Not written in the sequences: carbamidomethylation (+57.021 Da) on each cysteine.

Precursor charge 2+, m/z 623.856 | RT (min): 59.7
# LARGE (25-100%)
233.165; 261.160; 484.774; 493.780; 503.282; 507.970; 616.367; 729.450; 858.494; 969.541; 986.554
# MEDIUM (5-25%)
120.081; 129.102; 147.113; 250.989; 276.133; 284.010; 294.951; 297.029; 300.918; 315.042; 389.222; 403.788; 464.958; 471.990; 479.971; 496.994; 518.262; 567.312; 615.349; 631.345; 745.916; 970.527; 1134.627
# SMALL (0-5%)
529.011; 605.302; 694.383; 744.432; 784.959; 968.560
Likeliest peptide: LFQELLNLEK - 99%
Modified residues: none | Formula: C58H95N13O17 | Explained intensity: 74% | Bonds covered: 7 of 9 | Protein match: GTP-binding protein Di-Ras2 (DIRAS2, Q96HU8) | Position in protein: 161-170 | Species: Homo sapiens | Measured neutral mass: 1245.697 Da
Marked peaks:
  120.081 imm. F
  129.102 y_1-H2O
  147.113 y_1
  233.165 a_2
  261.160 b_2
  276.133 int(FQ)
  389.222 b_3
  484.774 y_8-H2O++
  493.780 y_8++
  503.282 y_4
  518.262 b_4
  567.312 y_9++
  615.349 precursor-NH3++
  616.367 y_5
  631.345 b_5
  729.450 y_6
  744.432 b_6
  858.494 y_7
  986.554 y_8

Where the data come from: The sample originates from Homo sapiens. Fragmentation | HCD.